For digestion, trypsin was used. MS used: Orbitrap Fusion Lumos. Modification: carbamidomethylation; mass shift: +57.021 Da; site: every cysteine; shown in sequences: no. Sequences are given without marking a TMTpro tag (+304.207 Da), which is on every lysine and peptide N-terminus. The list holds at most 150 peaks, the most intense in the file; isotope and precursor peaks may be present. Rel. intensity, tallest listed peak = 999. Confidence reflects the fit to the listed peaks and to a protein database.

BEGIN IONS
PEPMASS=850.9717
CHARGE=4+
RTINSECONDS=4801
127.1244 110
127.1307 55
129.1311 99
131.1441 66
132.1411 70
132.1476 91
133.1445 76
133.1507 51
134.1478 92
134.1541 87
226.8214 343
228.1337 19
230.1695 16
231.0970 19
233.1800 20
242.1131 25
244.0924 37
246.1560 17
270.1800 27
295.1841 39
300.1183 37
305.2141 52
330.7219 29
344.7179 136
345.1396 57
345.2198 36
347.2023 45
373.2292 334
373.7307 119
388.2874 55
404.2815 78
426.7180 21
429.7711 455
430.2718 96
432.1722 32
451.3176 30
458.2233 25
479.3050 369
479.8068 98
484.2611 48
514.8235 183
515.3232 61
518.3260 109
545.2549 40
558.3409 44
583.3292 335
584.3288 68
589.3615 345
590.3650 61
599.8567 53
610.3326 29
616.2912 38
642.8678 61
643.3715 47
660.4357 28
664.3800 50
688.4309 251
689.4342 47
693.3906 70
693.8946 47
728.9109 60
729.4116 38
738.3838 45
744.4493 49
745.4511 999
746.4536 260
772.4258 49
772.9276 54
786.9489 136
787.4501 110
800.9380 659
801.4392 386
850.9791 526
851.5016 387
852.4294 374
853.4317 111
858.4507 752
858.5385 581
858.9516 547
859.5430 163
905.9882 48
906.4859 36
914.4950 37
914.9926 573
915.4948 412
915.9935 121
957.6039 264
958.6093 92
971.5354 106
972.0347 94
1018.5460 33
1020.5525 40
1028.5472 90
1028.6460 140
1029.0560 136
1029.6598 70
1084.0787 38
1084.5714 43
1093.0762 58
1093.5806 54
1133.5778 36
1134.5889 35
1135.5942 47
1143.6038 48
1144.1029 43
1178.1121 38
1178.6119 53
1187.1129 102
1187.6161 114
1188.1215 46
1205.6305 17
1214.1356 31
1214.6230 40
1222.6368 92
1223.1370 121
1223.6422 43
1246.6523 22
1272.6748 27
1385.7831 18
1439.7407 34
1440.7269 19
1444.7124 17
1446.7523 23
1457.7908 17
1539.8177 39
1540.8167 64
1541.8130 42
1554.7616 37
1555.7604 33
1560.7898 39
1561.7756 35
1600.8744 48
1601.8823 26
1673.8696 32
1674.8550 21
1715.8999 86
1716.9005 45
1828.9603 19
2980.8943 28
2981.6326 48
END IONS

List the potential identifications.
VNAVGLVASTENLIN(deam)GSATKPGDVHTAR
Confidence in the match: confident
Next best: none in contention

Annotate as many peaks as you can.
b5 at 745.4511 | y14(2+) at 858.4507 | y13(2+) at 800.9380 | b6 at 858.5385 | y15(2+) at 914.9926 | y14(2+) 13C at 858.9516 | y15(2+) 13C at 915.4948 | y13(2+) 13C at 801.4392 | b3 at 589.3615 | y5 at 583.3292 | b7 at 957.6039 | b5 13C at 746.4536 | b4 at 688.4309 | b6 13C at 859.5430 | b8 at 1028.6460 | y17(2+) 13C at 1029.0560 | y15(2+) 13C2 at 915.9935 | y21(2+) 13C at 1223.1370 | y20(2+) 13C at 1187.6161 | reporter ion at 127.1244 | b2 at 518.3260 | y16(2+) at 971.5354 | y20(2+) at 1187.1129 | reporter ion at 129.1311 | y16(2+) 13C at 972.0347 | reporter ion at 134.1478 | y21(2+) at 1222.6368 | b7 13C at 958.6093 | reporter ion at 132.1476 | y17(2+) at 1028.5472 | reporter ion at 134.1541 | y14 at 1715.8999 | b1 at 404.2815 | reporter ion at 133.1445 | reporter ion at 132.1411 | y10(2+) at 693.3906 | y5 13C at 584.3288 | reporter ion at 131.1441 | b3 13C at 590.3650 | y9(2+) at 642.8678 | y11(2+) at 728.9109 | y18(2+) at 1093.0762 | int. TEN at 345.1396 | reporter ion at 127.1307 | y18(2+) 13C at 1093.5806 | y12(2+) 13C at 772.9276 | y20-18(2+) 13C at 1178.6119 | cleaved tag at 305.2141 | reporter ion at 133.1507 | y12(2+) at 772.4258 | y15-18(2+) at 905.9882 | y19(2+) at 1143.6038 | y4 at 484.2611 | y13 at 1600.8744 | y10(2+) 13C at 693.8946 | y9(2+) 13C at 643.3715 | b4 13C at 689.4342 | y20(2+) 13C2 at 1188.1215 | y14 13C at 1716.9005 | y3 at 347.2023 | y19(2+) 13C at 1144.1029 | y18-18(2+) 13C at 1084.5714 | y21(2+) 13C2 at 1223.6422 | y18-18(2+) at 1084.0787 | y20-18(2+) at 1178.1121 | y11(2+) 13C at 729.4116 | int. EN at 244.0924 | y15-18(2+) 13C at 906.4859 | int. STEN at 432.1722 | y21-17(2+) at 1214.1356 | y15(3+) at 610.3326 | a4 at 660.4357 | int. VGL at 270.1800 | y13 13C at 1601.8823 | int. TENL at 458.2233 | y8(2+) at 426.7180 | int. TE at 231.0970 | int. NL at 228.1337 | y15 at 1828.9603 | y10 at 1385.7831 | y2 at 246.1560

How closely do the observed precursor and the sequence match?
The m/z calculates to 850.9725, so the error is -0.9 ppm.